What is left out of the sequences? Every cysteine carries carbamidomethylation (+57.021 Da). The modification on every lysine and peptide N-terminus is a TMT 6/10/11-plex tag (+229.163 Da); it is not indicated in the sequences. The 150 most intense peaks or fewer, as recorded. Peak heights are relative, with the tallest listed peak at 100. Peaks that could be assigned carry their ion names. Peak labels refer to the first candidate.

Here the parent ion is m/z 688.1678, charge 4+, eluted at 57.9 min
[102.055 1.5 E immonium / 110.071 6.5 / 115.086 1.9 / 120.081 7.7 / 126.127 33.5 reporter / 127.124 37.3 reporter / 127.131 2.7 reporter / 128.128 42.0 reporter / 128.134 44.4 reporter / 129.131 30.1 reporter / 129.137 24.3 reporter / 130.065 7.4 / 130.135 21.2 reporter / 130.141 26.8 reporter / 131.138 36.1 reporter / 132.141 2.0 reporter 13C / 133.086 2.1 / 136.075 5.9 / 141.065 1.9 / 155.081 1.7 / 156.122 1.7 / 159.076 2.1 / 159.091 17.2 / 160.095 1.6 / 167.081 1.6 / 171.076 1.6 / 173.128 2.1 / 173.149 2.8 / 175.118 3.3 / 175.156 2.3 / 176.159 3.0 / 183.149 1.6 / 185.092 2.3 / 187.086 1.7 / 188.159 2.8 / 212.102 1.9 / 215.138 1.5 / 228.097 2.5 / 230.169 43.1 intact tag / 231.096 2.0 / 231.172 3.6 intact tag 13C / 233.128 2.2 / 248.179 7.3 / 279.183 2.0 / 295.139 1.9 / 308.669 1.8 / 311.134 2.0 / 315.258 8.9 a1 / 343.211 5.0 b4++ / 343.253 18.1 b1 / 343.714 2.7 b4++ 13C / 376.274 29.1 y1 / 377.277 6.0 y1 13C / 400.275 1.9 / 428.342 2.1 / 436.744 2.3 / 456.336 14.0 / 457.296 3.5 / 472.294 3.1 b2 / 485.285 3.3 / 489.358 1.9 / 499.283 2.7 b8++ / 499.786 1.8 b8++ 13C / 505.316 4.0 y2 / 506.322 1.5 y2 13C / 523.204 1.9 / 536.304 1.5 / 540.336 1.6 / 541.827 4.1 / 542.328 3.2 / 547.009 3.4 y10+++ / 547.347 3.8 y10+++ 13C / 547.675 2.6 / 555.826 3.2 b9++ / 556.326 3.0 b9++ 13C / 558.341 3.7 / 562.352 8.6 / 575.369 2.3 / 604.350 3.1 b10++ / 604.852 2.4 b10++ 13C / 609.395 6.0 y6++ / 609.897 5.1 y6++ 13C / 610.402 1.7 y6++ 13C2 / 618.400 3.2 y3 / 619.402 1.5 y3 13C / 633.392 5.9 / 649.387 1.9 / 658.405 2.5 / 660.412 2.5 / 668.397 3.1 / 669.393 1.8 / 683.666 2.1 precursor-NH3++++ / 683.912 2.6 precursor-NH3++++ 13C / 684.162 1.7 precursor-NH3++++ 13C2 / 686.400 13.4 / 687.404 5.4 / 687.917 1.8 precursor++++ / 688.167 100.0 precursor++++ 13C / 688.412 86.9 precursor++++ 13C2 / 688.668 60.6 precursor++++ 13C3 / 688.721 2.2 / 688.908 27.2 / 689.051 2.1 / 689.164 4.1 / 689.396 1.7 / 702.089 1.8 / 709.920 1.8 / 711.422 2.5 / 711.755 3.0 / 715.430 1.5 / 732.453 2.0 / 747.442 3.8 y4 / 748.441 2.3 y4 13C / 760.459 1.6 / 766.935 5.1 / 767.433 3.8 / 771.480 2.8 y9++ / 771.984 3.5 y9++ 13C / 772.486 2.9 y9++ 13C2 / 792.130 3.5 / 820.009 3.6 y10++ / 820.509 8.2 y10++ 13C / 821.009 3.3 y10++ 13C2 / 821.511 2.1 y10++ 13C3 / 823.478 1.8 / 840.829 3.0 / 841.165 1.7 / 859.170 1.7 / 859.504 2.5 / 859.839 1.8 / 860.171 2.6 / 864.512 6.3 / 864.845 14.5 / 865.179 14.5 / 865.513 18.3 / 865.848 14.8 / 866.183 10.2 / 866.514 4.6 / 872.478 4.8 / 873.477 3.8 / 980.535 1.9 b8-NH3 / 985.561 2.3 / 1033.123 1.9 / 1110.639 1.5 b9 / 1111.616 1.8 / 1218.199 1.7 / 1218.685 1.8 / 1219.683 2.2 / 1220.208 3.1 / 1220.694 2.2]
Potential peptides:
1) IEGRPGASLPPLNLKELEK via the M+1 peak, 50%
2) IEGRPGASLPPLN[Deamidated]LKELEK, 40%
3) none of these, 10%
Precursor neutral mass: 2748.642 Da (M+1 peak)

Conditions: Taxonomy: Mus musculus. Streptavidin pull-down of p110δ-AviTag or control from lysates; in-gel trypsin digestion; TMT10plex labelling; high-pH reversed-phase fractionation; nLC-MS/MS on Q Exactive Plus with HCD. Experimental condition: material: CD4+ T cell blasts; extract: streptavidin affinity purification; mixed: p110δ-AviTag vs control pull-down, unstimulated vs TCR-stimulated. The digest was prepared with trypsin. Spectra were recorded on Q Exactive Plus using HCD fragmentation.